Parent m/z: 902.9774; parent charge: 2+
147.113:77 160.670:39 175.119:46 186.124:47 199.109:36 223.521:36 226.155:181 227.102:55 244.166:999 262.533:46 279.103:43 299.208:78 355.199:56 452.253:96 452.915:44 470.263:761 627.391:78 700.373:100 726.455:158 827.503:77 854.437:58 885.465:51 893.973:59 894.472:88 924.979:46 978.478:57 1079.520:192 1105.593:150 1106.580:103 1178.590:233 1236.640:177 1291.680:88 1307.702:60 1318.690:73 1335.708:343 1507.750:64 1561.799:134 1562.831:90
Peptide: KGINTLVTYDMVPEPK, probability 0.99
Modifications: none
Error: -2.1 ppm
Matched intensity: 87%
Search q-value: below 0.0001
Residues the ladder does not order: K1-G2, N4-T5, Y9-D10, P13-E14
Peak annotations:
mz,ion
147.11,y1
186.12,b2
199.11,PE-CO internal
226.16,y2-H2O
227.10,PE internal
244.17,y2
299.21,b3
355.20,y3-H2O
452.25,y4-H2O
470.26,y4
627.39,b6
700.37,y6
726.46,b7
827.50,b8
893.97,precursor-H2O²⁺
894.47,precursor-NH3²⁺
978.48,y8
1079.52,y9
1105.59,b10
1178.59,y10
1236.64,b11
1291.68,y11
1307.70,a12
1318.69,b12-NH3
1335.71,b12
1561.80,b14

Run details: Biological source: Homo sapiens. Conditions of this sample: material: retinal pigment epithelium, organelle-enriched fraction; clinical group: no AMD (Minnesota Grading System stage 1). Peptides were generated by digestion with trypsin. MS/MS acquired on Orbitrap Fusion Lumos.